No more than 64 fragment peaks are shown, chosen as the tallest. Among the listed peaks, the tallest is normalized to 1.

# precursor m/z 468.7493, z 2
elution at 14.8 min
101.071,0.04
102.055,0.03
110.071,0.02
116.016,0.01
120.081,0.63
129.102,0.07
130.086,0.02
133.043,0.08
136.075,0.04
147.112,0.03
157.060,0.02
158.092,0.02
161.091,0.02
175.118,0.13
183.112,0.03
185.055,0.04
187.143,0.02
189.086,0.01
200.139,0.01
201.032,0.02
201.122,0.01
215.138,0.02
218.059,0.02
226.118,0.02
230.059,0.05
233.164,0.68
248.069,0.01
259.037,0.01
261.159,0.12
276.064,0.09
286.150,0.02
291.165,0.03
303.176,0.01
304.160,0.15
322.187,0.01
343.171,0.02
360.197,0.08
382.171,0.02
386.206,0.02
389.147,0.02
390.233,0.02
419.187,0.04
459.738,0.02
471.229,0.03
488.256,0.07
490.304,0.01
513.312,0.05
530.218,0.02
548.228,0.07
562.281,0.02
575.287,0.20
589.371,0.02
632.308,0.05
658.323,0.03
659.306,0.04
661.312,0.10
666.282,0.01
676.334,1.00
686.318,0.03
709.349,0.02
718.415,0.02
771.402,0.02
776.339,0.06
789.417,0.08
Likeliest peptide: FITSQGQR
Probability correct: 0.99
Other candidates: nothing close
Modified residues: none
Chemical formula: C40H65N13O13
Calculated mass: 935.4825 Da
Precursor mass error: +1.7 ppm
Bonds covered: 7 of 7
Order not fixed by the main ion series: none
Identified fragments: 175.118 y_1, 303.176 y_2, 360.197 y_3, 488.256 y_4, 575.287 y_5, 676.334 y_6, 789.417 y_7, 261.159 b_2, 158.092 y_1-NH3, 286.150 y_2-NH3, 343.171 y_3-NH3, 471.229 y_4-NH3, 658.323 y_6-H2O, 659.306 y_6-NH3, 771.402 y_7-H2O, 386.206 y_7-H2O²⁺, 233.164 a_2, 459.738 precursor-H2O²⁺, 161.091 internal TS-CO, 187.143 internal IT-CO, 189.086 internal TS, 215.138 internal IT, 101.071 imm(Q), 120.081 imm(F)
Probably mixed in: C[Carbamidomethyl]DLEDER [z=2] - 276.064 b_2, 304.160 y_2, 389.147 b_3, 419.187 y_3, 548.228 y_4, 661.312 y_5, 776.339 y_6

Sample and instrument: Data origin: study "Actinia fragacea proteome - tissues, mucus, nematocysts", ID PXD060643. In terms of species, the sample is from Actinia fragacea. Sample details: material: nematocysts; extract: SDT buffer protein extract, trypsin digest. enzyme=trypsin. The mass spectrometer used for acquisition was Q Exactive HF.